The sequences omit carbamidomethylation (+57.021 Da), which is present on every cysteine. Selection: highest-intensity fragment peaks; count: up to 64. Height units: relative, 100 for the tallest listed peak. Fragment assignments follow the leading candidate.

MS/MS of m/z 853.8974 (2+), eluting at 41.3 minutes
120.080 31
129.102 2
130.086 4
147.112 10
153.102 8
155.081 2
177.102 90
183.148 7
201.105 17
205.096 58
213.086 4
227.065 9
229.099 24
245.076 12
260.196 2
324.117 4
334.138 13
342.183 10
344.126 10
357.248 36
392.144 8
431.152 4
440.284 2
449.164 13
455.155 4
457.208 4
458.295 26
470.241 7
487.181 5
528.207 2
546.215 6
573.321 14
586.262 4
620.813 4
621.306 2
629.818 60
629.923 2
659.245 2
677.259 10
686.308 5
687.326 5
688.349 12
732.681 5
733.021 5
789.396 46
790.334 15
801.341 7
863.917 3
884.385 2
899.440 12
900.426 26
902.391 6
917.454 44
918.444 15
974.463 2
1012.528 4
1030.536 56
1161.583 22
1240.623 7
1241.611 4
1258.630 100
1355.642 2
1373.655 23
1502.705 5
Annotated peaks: 120.080 imm. F | 129.102 y1-H2O+ | 130.086 y1-NH3+ | 147.112 y1+ | 177.102 a2+ | 201.105 PM-CO internal | 205.096 b2+ | 213.086 DP internal | 227.065 ED-H2O internal | 229.099 PM internal | 245.076 ED internal | 260.196 y2+ | 334.138 b3+ | 342.183 PML internal | 344.126 DPM internal | 357.248 y3+ | 392.144 FED internal | 431.152 b4-H2O+ | 440.284 y4-H2O+ | 449.164 b4+ | 457.208 DPML internal | 458.295 y4+ | 470.241 PMLQ internal | 528.207 b5-H2O+ | 546.215 b5+ | 573.321 y5+ | 620.813 y11-H2O++ | 621.306 y11-NH3++ | 629.818 y11++ | 659.245 b6-H2O+ | 677.259 b6+ | 687.326 y12++ | 688.349 y6+ | 789.396 y7+ | 790.334 b7+ | 899.440 y8-H2O+ | 900.426 y8-NH3+ | 917.454 y8+ | 1012.528 y9-H2O+ | 1030.536 y9+ | 1161.583 y10+ | 1240.623 y11-H2O+ | 1241.611 y11-NH3+ | 1258.630 y11+ | 1355.642 y12-H2O+ | 1373.655 y12+ | 1502.705 y13+
Best candidate: GFEDPMLQTDDTPIK (prob. 99%)
Molecular formula: C74H115N17O27S; Monoisotopic mass: 1705.7869 Da; Mass error: -3.9 ppm; Explained intensity: 91%; Bonds covered: 13 of 14; Protein match: Ubiquitin carboxyl-terminal hydrolase MINDY-3 (MINDY3, Q9H8M7); Position in protein: 408-422; Precursor neutral mass: 1705.780 Da

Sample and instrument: The sample originates from Homo sapiens. Fragmented using HCD.